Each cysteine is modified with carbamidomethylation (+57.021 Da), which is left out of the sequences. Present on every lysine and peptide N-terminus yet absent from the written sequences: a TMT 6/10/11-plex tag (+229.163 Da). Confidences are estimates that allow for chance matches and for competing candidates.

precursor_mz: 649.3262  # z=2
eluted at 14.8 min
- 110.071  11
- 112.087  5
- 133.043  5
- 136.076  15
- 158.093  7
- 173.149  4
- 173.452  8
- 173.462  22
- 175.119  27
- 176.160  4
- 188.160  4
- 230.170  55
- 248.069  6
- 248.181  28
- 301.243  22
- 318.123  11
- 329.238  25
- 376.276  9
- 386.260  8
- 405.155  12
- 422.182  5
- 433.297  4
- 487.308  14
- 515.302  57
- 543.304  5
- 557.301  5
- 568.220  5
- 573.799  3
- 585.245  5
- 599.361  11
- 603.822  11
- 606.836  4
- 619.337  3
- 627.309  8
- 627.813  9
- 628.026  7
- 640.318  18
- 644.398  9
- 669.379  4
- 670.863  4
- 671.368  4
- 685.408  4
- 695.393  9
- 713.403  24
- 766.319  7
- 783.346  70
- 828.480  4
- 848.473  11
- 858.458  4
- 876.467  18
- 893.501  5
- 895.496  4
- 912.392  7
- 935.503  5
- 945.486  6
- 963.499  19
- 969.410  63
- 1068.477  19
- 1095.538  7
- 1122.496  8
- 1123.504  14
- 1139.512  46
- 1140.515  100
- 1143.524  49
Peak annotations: 112.087 (immonium R-NH3), 133.043 (immonium C(cam)), 136.076 (immonium Y), 158.093 (y1-NH3+), 175.119 (y1+), 230.170 (tag ion), 248.069 (int(SC)), 301.243 (a1+), 318.123 (y2-NH3+), 329.238 (b1+), 386.260 (b2+), 405.155 (y3-NH3+), 422.182 (y3+), 487.308 (a3+), 515.302 (b3+), 568.220 (y4-NH3+), 585.245 (y4+), 640.318 (precursor-H2O++), 685.408 (a5+), 695.393 (b5-H2O+), 713.403 (b5+), 766.319 (y6-NH3+), 783.346 (y6+), 848.473 (a6+), 858.458 (b6-H2O+), 876.467 (b6+), 912.392 (y7+), 935.503 (a7+), 945.486 (b7-H2O+), 963.499 (b7+), 969.410 (y8+)
Top hit: VGEPTYSCR
Confidence in the match: 0.99
Next best: nothing close
Chemical formula: C52[13C]4H89N14[15N]O18S
Calculated monoisotopic mass: 1296.6335 Da
Backbone bonds with an ion: 7 of 8
Protein match: E3 ubiquitin-protein ligase UBR2 (UBR2, Q8IWV8)
Position in protein: 105-113
Measured neutral mass: 1296.638 Da

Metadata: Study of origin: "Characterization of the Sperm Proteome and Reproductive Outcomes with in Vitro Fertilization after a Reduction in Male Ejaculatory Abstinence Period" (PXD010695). Source organism: Homo sapiens. Conditions of this sample: material: sperm from semen; clinical group: normal. Peptides were produced with trypsin as the protease. Setup: Orbitrap Fusion, HCD.